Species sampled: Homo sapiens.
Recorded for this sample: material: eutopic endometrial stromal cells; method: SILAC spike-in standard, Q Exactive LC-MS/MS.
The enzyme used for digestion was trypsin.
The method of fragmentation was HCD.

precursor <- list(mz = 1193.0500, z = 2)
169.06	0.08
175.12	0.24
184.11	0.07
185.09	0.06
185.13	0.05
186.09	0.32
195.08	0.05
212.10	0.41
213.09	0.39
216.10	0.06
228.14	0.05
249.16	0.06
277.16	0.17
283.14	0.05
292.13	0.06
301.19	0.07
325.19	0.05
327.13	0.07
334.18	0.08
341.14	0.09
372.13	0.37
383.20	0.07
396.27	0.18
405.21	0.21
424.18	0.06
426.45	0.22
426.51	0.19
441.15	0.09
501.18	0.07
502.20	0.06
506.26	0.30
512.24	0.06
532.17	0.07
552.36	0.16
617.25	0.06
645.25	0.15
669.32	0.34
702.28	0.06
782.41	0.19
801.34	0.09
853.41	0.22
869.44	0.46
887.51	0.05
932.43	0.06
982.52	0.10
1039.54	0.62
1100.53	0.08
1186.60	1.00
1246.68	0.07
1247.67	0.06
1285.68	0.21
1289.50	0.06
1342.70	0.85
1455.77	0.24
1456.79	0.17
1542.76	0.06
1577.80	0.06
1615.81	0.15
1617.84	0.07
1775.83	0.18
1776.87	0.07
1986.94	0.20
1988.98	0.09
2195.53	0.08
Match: ANPDPNC(cam)C(cam)LGVFGLSLYTTER picked at isotope +1 0.85
Modifications: carbamidomethylation on C7 and carbamidomethylation on C8 | Molecular formula: C102H158N28O34S2 | Monoisotopic mass: 2383.0937 Da | Cleavages seen: 16 of 20 | Taxon: Homo sapiens | Neutral mass: 2384.085 Da (M+1 peak) | Residues the ladder does not order: A1-N2, P5-N6, C8-L9, T19-E20
Fragment ions:
| m/z | ion |
|---|---|
| 169.06 | b2-17 |
| 175.12 | y1 |
| 184.11 | internal-NP-28 |
| 185.09 | internal-PD-28 |
| 186.09 | b2 |
| 212.10 | internal-NP |
| 213.09 | internal-PD |
| 249.16 | internal-LY-28 |
| 277.16 | internal-LY |
| 283.14 | b3 |
| 327.13 | internal-NPD |
| 372.13 | internal-PNC(cam) |
| 405.21 | y3 |
| 424.18 | internal-NPDP |
| 506.26 | y4 |
| 532.17 | internal-PNC(cam)C(cam) |
| 645.25 | internal-PNC(cam)C(cam)L |
| 669.32 | y5 |
| 782.41 | y6 |
| 869.44 | y7 |
| 982.52 | y8 |
| 1039.54 | y9 |
| 1186.60 | y10 |
| 1285.68 | y11 |
| 1342.70 | y12 |
| 1615.81 | y14 |
| 1775.83 | y15 |
| 1986.94 | y17 |